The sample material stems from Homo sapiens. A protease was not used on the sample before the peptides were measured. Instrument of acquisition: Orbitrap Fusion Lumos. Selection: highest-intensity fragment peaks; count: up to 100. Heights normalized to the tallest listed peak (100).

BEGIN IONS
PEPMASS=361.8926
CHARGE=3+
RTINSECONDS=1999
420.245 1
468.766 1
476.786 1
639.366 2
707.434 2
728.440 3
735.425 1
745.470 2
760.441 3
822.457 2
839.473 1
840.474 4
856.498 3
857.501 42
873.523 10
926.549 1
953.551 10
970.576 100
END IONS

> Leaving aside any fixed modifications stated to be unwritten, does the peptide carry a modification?
No, none.

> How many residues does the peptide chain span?
9 residues in total.

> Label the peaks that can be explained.
745.470 is y6, 873.523 is y7, 970.576 is y8, 476.786 is b8^2, 728.440 is y6-NH3, 856.498 is y7-NH3, 953.551 is y8-NH3, 735.425 is b6-NH3, 639.366 is PQTRR internal

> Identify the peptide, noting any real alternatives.
1. LPQTRRISL (very high, 98%)